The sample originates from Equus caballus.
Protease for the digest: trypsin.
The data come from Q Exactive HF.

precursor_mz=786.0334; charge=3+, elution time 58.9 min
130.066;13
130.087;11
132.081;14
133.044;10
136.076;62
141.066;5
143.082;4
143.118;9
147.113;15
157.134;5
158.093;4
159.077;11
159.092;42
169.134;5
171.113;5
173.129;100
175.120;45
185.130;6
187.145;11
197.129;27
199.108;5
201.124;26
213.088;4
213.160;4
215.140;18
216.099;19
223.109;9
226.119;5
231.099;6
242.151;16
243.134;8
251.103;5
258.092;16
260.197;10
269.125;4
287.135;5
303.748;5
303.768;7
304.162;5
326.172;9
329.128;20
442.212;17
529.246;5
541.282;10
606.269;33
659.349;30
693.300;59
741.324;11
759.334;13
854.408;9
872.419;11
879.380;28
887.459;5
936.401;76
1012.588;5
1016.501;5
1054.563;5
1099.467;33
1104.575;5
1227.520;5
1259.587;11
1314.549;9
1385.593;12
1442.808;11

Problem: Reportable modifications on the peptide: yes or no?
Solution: Yes, list carbamidomethylation on C6.

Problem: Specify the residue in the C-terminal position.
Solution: Arginine, symbol R.

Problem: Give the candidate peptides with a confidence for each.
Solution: LTESPC[+57.0215]ALVASQYGWSGNMER (0.99)

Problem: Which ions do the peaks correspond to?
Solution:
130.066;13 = ?
130.087;11 = ?
132.081;14 = ?
133.044;10 = immonium C(cam)
136.076;62 = immonium Y
141.066;5 = int. AS-H2O
143.082;4 = ?
143.118;9 = int. VA-CO
147.113;15 = ?
157.134;5 = int. AL-CO
158.093;4 = y1-NH3
159.077;11 = int. AS
159.092;42 = immonium W
169.134;5 = ?
171.113;5 = int. VA
173.129;100 = ?
175.120;45 = y1
185.130;6 = int. AL
187.145;11 = a2
197.129;27 = b2-H2O
199.108;5 = ?
201.124;26 = ?
213.088;4 = int. TE-H2O
213.160;4 = int. LV
215.140;18 = b2
216.099;19 = int. SQ
223.109;9 = ?
226.119;5 = ?
231.099;6 = int. TE
242.151;16 = ?
243.134;8 = ?
251.103;5 = ?
258.092;16 = int. PC[+57.0215]
260.197;10 = ?
269.125;4 = ?
287.135;5 = y2-NH3
303.748;5 = ?
303.768;7 = ?
304.162;5 = y2
326.172;9 = b3-H2O
329.128;20 = int. PC[+57.0215]A
442.212;17 = int. PC[+57.0215]AL
529.246;5 = ?
541.282;10 = int. PC[+57.0215]ALV
606.269;33 = y5
659.349;30 = ?
693.300;59 = y6
741.324;11 = b7-H2O
759.334;13 = b7
854.408;9 = b8-H2O
872.419;11 = b8
879.380;28 = y7
887.459;5 = ?
936.401;76 = y8
1012.588;5 = ?
1016.501;5 = ?
1054.563;5 = ?
1099.467;33 = y9
1104.575;5 = ?
1227.520;5 = y10
1259.587;11 = ?
1314.549;9 = y11
1385.593;12 = y12
1442.808;11 = ?